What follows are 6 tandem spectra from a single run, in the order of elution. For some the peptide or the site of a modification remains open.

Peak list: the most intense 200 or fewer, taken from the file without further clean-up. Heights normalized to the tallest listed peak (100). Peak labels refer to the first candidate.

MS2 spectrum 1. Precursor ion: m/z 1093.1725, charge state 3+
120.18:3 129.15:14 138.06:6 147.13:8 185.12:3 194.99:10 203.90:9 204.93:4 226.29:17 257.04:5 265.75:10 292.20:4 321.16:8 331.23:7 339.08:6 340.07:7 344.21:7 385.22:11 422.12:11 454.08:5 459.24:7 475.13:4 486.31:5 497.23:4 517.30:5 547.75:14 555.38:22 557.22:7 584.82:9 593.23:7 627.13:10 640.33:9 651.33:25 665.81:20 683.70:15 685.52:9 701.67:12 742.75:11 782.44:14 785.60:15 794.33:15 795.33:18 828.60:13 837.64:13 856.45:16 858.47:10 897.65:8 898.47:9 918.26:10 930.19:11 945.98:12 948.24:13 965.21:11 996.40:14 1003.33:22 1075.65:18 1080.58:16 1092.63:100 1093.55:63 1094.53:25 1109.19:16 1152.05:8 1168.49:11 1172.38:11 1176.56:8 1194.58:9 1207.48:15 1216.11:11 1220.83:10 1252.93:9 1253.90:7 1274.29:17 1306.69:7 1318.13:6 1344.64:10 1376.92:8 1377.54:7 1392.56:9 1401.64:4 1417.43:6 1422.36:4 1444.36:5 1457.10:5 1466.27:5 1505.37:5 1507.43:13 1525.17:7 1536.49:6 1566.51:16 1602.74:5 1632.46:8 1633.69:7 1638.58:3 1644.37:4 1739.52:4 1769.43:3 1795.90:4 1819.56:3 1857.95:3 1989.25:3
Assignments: nothing assigned
Proposed peptide: unassigned
Observed mass: 3276.496 Da

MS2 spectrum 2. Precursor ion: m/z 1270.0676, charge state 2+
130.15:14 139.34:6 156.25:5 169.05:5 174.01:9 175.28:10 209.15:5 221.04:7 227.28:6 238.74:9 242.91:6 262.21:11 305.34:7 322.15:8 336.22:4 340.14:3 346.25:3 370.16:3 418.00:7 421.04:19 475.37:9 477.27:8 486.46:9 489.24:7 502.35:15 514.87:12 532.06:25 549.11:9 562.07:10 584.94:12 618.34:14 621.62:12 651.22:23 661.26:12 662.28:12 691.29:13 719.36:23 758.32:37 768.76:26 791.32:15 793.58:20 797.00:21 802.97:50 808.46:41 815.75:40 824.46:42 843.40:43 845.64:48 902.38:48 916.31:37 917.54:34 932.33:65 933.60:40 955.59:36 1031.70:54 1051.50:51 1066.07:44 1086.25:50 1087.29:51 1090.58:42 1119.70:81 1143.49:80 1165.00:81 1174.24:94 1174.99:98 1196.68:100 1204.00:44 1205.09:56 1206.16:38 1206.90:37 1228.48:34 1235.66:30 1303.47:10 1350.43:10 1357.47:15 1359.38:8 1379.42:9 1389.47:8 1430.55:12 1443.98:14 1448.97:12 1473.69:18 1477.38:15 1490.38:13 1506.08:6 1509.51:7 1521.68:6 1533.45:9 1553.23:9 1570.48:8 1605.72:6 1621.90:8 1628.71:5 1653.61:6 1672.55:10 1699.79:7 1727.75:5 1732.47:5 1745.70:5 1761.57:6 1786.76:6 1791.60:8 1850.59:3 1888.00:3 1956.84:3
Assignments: nothing assigned
Proposed peptide: no reliable match
Observed mass: 2538.121 Da

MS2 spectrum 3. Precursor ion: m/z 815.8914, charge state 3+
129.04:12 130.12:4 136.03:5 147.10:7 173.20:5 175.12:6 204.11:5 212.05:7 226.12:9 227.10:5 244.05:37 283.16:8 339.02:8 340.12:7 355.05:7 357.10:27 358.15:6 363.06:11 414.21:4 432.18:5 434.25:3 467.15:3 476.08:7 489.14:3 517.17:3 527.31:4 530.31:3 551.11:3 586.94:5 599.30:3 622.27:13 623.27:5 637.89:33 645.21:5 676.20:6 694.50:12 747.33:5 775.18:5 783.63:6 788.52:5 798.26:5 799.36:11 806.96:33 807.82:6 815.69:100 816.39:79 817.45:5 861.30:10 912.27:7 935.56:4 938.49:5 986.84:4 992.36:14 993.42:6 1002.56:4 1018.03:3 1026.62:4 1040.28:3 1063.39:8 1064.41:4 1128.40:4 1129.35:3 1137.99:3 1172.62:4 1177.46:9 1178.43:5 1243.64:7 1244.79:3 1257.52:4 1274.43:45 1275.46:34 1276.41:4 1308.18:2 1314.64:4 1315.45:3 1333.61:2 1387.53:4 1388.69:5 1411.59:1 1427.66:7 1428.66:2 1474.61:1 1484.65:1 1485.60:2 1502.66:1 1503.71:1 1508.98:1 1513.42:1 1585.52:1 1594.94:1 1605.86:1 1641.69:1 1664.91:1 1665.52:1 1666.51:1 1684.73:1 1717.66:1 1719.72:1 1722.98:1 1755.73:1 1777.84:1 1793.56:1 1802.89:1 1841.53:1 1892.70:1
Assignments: nothing assigned
Proposed peptide: none found
Observed mass: 2444.652 Da

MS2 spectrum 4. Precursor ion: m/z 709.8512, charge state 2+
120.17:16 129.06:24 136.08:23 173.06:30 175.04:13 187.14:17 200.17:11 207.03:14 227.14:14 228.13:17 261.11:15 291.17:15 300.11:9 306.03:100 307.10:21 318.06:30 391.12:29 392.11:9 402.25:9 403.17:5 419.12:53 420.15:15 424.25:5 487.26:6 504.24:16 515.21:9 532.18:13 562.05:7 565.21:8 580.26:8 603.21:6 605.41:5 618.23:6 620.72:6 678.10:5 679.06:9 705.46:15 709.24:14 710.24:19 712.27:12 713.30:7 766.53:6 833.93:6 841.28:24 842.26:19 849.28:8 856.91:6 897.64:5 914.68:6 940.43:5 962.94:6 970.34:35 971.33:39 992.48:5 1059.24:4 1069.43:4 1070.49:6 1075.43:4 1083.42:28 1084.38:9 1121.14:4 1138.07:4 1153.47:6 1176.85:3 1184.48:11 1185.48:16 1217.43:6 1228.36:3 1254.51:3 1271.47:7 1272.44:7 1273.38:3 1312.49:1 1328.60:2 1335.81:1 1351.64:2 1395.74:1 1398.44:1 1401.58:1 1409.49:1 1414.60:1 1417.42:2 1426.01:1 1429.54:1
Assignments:
- y1, 175.04
- y4, 565.21
- y5, 712.27
- y6, 841.28
- y7, 970.34
- y8, 1083.42
- y9, 1184.48
- y10, 1271.47
- y10-NH3, 1254.51
- b3-H2O, 318.06
- a2, 207.03
- a8, 940.43
- immonium Y, 136.08
- y8 isotope, 1084.38
Proposed peptide: FSTIEEFNYIR
Conf.: firm
Lower-ranked matches: none
Species: Xenopus laevis | Observed mass: 1417.688 Da

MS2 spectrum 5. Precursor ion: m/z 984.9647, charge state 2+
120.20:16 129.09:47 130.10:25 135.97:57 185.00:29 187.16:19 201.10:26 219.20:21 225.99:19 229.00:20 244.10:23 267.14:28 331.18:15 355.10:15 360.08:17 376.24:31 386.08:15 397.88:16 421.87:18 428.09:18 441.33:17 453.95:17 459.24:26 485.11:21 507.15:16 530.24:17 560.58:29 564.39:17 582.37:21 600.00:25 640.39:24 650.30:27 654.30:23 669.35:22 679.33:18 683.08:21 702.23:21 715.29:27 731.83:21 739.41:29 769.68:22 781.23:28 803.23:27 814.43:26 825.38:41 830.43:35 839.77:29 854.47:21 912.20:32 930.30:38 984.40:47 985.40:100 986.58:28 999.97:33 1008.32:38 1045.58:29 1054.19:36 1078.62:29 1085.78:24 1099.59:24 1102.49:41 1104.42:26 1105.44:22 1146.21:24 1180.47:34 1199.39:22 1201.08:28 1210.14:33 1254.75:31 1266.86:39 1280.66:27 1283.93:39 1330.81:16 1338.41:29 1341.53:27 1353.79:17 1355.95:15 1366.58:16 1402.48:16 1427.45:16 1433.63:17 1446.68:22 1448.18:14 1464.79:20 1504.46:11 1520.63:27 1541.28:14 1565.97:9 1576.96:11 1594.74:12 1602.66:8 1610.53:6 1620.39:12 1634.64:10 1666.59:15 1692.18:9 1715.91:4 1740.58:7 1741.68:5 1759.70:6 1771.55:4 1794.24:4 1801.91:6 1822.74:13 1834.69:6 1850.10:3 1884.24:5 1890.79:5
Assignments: nothing assigned
Proposed peptide: none found
Observed mass: 1967.915 Da

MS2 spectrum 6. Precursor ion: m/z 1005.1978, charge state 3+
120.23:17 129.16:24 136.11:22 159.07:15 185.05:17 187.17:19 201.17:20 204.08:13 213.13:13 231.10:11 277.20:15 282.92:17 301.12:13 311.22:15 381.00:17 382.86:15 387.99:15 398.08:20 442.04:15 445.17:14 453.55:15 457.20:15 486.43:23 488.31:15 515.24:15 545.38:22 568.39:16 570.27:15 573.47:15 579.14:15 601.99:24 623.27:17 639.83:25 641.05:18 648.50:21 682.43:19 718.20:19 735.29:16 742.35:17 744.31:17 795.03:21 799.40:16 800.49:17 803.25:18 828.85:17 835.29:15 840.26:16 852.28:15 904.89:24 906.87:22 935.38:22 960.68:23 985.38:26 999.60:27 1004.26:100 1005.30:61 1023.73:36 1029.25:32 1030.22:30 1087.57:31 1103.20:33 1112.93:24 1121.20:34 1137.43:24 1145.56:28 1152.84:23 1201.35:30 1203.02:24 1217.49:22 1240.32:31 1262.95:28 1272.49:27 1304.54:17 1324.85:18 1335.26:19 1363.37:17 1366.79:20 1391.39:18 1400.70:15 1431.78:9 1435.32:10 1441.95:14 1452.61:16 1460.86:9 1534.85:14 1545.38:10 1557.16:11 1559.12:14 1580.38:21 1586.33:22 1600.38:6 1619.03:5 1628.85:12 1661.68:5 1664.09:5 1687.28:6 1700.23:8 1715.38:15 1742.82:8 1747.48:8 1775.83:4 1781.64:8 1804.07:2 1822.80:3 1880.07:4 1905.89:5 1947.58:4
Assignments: nothing assigned
Proposed peptide: no confident match
Observed mass: 3012.572 Da

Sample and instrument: Sample source (organism): Xenopus laevis. Sample details: material: egg extract; extract: biotinylated H3.3 N-terminal tail peptide pull-down, streptavidin beads. Digested with trypsin. Precursors were fragmented using HCD; instrument: Orbitrap Fusion. MS2 resolution: low (0.5 m/z tolerance).